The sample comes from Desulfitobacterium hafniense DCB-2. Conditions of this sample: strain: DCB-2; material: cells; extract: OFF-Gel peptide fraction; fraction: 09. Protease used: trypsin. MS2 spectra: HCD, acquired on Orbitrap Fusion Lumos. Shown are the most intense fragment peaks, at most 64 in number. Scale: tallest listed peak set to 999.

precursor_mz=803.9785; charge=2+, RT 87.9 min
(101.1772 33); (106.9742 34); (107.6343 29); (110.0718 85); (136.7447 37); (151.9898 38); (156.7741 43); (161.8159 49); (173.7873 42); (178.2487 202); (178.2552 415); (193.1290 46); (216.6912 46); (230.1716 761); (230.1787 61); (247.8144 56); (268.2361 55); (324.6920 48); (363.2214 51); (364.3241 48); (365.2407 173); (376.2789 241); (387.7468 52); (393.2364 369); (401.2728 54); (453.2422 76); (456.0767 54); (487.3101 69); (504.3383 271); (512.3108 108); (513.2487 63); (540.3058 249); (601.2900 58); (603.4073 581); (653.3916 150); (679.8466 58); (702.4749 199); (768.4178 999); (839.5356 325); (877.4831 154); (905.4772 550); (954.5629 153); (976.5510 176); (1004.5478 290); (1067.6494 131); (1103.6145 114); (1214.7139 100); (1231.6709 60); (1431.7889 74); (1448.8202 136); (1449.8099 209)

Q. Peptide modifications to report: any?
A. Yes. Mods: a TMT 6/10/11-plex tag on the N-terminus and a TMT 6/10/11-plex tag on K9.

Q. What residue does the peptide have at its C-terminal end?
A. The residue is lysine (K).

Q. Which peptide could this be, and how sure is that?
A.
1. [TMT6plex]-YFLDHVVQK[TMT6plex] | high, 99%

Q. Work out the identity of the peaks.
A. imm. H 110.0718; intact tag 230.1716; a1 365.2407; y1 376.2789; b1 393.2364; b5²⁺ 453.2422; y2-NH3 487.3101; y2 504.3383; a2 512.3108; FLDH internal 513.2487; b2 540.3058; y3 603.4073; b3 653.3916; y4 702.4749; b4 768.4178; y5 839.5356; a5 877.4831; b5 905.4772; y6 954.5629; a6 976.5510; b6 1004.5478; y7 1067.6494; b7 1103.6145; y8 1214.7139; b8 1231.6709

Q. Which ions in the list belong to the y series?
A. y1, y2, y3, y4, y5, y6, y7 and y8.

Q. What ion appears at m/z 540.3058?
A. The ion observed at m/z 540.3058 is b2. It represents the first 2 residues (YF), charge 1+.

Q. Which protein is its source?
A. ABC transporter related (Dhaf_2470, B8FU84), residues 214 to 222.